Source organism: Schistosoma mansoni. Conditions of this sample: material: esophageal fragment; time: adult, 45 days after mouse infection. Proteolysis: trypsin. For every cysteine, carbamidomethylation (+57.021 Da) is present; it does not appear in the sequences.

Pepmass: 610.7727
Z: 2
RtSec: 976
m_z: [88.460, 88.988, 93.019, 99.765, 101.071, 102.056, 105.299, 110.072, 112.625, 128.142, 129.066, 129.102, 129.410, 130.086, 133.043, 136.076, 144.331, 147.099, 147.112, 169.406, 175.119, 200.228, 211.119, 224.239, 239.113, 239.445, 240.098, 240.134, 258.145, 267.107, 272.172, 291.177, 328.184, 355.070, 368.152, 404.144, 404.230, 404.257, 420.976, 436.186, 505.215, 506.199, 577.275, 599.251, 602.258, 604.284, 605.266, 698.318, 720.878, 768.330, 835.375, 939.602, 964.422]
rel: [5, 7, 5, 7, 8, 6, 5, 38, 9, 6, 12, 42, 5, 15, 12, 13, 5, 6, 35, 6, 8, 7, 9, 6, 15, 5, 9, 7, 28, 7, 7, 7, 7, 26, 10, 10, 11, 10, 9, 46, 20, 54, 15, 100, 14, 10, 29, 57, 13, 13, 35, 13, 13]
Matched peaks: y4 599.251; y5 698.318; b4-NH3 506.199; y3 436.186; y1-H2O 129.102; imm. H 110.072; y1 147.112; y6 835.375; b5-NH3 605.266; y2-H2O 258.145; b4-H2O 505.215; y1-NH3 130.086; b2-H2O 239.113; precursor-NH3^2+ 602.258; y7 964.422; b6-NH3 768.330; imm. Y 136.076; imm. C(cam) 133.043; b3-H2O 368.152; b5-H2O 604.284; b2-NH3 240.098; a1 101.071; EH internal 267.107; imm. E 102.056
ID: QQEHVYCEK - secure, 99%
Formula: C51H77N15O18S
Calculated monoisotopic mass: 1219.5292 Da
Mass error: +1.4 ppm
Intensity explained: 72%
Bond coverage: 6 of 8
From protein: cGMP-dependent protein kinase 1 (cGK1, E7BBH9)
Species: Schistosoma mansoni
Observed mass: 1219.531 Da